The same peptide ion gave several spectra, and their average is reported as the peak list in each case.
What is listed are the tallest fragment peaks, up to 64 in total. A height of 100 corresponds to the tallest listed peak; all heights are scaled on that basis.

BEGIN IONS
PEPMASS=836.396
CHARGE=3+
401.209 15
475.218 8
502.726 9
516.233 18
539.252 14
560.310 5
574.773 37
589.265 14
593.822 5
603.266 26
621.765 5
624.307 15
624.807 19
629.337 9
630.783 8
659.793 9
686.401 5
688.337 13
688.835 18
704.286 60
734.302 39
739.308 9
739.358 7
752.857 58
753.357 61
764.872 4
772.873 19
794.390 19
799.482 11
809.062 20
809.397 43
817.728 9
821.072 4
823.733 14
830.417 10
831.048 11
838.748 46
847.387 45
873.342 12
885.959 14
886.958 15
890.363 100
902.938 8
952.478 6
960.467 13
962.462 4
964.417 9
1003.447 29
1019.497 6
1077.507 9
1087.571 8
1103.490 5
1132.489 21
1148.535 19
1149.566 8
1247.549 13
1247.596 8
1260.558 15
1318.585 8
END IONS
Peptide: YYQHFPQLAVQEIWDNN[+0.9840]GQR [0.90]; else YYQHFPQLAVQEIWDNNGQ[+0.9840]R [0.10]
The site of the modification is ambiguous.
Mods: deamidation on N17
Formula: C114H159N31O34
Theoretical neutral mass: 2506.1666 Da
Bond coverage: 11 of 19
Peak annotations (best match): y4 = 475.218, y5 = 589.265, y6 = 704.286, y7 = 890.363, y8 = 1003.447, y9 = 1132.489, y10 = 1260.558, y10(2+) = 630.783, b5 = 739.308, b7 = 964.417, b8 = 1077.507, b8(2+) = 539.252, b9 = 1148.535, b9(2+) = 574.773, b10 = 1247.596, b10(2+) = 624.307, b11(2+) = 688.337, b12(2+) = 752.857, b13(2+) = 809.397, y7-NH3 = 873.342, y10-H2O(2+) = 621.765, b10(2+)+i = 624.807, b11(2+)+i = 688.835, b12(2+)+i = 753.357

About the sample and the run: Sample origin: Zea mays. Acquired with CID fragmentation.